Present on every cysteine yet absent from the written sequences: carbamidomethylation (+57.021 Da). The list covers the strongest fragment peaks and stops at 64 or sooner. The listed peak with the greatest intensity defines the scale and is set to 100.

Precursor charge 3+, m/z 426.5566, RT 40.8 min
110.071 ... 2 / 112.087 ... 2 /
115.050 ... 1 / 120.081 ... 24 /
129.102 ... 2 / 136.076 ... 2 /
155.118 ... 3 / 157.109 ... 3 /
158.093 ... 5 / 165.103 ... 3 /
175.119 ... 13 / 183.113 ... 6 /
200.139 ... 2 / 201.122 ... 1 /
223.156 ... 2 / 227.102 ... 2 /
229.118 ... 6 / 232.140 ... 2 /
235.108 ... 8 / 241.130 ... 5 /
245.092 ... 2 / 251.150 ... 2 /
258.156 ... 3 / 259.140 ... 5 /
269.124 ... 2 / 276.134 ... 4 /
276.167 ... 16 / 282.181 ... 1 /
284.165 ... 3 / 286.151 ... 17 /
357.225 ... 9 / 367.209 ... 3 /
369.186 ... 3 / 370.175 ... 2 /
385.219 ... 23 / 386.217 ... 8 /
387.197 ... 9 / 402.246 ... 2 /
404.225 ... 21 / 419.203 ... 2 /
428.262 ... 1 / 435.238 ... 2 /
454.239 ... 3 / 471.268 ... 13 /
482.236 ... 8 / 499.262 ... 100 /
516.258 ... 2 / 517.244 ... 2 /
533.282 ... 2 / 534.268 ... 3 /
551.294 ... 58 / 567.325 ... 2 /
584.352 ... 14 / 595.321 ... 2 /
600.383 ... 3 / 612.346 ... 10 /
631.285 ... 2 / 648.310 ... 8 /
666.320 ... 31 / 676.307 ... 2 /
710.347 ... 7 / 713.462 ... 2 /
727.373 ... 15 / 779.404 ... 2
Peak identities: R-NH3 immonium (112.087) | F immonium (120.081) | y1-H2O (157.109) | y1-NH3 (158.093) | y1 (175.119) | EV-CO internal (201.122) | EV internal (229.118) | b4-H2O^2 (241.130) | a2 (258.156) | y2-NH3 (259.140) | b2-NH3 (269.124) | FQ internal (276.134) | y2 (276.167) | b2 (286.151) | a3 (357.225) | b3-H2O (367.209) | b3 (385.219) | y3-H2O (386.217) | y3-NH3 (387.197) | y3 (404.225) | a4 (471.268) | b4-NH3 (482.236) | b4 (499.262) | y4-H2O (533.282) | y4-NH3 (534.268) | y4 (551.294) | a5 (584.352) | b5-NH3 (595.321) | b5 (612.346) | y5-H2O (648.310) | y5 (666.320) | b6-NH3 (710.347) | b6 (727.373) | y6 (779.404)
Proposed peptides:
1. REVNIDFQTR	confident, 99%
Molecular formula: C54H88N18O18 | Theoretical neutral mass: 1276.6524 Da | Intensity explained: 87% | Backbone bonds with an ion: 8 of 9 | Taxon: Homo sapiens | Stretches of unproven order: R1-E2

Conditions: Origin (species): Homo sapiens. Fragmentation | HCD.